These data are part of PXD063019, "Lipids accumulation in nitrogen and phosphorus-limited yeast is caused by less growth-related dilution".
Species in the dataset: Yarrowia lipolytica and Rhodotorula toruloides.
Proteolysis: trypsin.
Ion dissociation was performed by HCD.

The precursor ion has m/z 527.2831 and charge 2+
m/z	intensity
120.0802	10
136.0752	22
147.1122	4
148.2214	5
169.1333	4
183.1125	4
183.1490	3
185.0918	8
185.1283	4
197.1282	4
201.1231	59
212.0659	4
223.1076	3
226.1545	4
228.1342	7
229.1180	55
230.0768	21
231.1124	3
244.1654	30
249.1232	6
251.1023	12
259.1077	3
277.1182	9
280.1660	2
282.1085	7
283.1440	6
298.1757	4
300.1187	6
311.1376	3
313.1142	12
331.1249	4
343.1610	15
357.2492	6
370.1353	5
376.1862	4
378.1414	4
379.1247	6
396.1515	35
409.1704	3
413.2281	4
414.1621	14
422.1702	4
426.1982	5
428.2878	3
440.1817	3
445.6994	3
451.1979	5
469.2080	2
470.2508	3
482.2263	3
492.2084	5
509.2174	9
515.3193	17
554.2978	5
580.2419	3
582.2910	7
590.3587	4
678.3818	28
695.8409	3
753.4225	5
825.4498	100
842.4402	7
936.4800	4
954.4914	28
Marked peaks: y1 +K (147.11); y2 +P (244.17); y3 +L (357.25); y4 +A (428.29); y5 +S (515.32); y6 +Y (678.38); y7 +F (825.45); y7++ (413.23); y8 +E (954.49); b2 +VE (229.12); b3 +F (376.19); y2-H2O (226.15); y8-H2O (936.48); a2 (201.12); AL internal (185.13); YS-CO internal (223.11); EF-CO internal (249.12); YS internal (251.10); EF-H2O internal (259.11); EF internal (277.12); FY-CO internal (283.14); FY internal (311.14); EFY-H2O internal (422.17); EFY internal (440.18); FYSA internal (469.21); F immonium (120.08); Y immonium (136.08)
Top candidate: VEFYSALPK - near certain
Molecular formula: C51H76N10O14
Precursor error: -2.5 ppm
Bonds covered: 8 of 8
Neutral mass: 1052.552 Da
Peptide ends: one end was not made by the enzyme